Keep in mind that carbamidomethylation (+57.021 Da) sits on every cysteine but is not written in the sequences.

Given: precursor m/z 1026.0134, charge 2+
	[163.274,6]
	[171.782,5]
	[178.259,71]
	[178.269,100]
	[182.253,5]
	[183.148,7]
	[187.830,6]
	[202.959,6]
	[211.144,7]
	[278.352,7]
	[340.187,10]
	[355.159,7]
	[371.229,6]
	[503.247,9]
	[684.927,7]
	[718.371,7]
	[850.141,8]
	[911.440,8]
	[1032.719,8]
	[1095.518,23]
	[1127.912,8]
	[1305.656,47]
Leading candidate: YPLESGVPLPSPMELMYK
ID confidence: about even
Precursor neutral mass: 2050.012 Da
Matched peaks:
340.187 → internal PLE
503.247 → b_4
911.440 → y_7
1095.518 → y_9
1305.656 → y_11

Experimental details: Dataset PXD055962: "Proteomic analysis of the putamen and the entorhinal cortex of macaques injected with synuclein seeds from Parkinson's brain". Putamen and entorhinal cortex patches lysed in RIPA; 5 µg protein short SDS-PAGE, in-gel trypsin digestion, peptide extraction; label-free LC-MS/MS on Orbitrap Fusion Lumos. Conditions of this sample: organism: Papio (baboon). The protease used was trypsin. Spectra from Orbitrap Fusion Lumos, fragmentation method HCD.